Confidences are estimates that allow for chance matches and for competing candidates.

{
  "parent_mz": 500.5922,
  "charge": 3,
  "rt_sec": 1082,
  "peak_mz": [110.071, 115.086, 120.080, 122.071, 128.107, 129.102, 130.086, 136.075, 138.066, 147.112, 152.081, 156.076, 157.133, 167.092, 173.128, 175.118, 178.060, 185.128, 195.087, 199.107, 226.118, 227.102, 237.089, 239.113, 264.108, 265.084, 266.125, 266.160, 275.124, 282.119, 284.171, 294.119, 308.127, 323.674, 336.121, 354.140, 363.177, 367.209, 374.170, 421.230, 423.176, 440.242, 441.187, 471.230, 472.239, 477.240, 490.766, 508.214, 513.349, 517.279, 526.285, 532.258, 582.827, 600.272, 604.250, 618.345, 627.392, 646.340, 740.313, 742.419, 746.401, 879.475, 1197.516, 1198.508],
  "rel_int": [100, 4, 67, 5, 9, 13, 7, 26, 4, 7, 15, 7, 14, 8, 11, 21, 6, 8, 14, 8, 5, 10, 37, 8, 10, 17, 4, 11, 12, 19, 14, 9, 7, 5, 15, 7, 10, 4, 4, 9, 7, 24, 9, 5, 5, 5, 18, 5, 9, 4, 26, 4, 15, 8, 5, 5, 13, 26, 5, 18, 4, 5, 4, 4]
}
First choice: C[Trioxidation]LALATHDNPLKR
P(correct): 85%
Lower-ranked matches: something unlisted, 15%
Molecular formula: C62H106N20O21S | Precursor error: -1.0 ppm | Cleavages seen: 9 of 12 | From protein: Sarcoplasmic/endoplasmic reticulum calcium ATPase 2 (Atp2a2, O55143) | Observed mass: 1498.755 Da | Order not fixed by the main ion series: C1-L2, P10-K12
Fragment matches: imm(H) 110.071 | internal LA-CO 157.133 | y1+ 175.118 | internal LA 185.128 | a2+ 237.089 | internal TH 239.113 | b2+ 265.084 | a3+ 308.127 | b3+ 336.121 | internal THD 354.140 | y7++ 440.242 | y8++ 490.766 | y4+ 513.349 | y9-H2O++ 517.279 | y9++ 526.285 | y10++ 582.827 | y11++ 618.345 | y5+ 627.392 | y6+ 742.419 | y7+ 879.475

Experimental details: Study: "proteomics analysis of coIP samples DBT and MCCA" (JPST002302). The sample is from Mus musculus. Experimental condition: genotype: wild type; treatment: anti-MCCA antibody pull-down. Peptides were generated by digestion with trypsin. How were the spectra acquired? On Q Exactive, using HCD.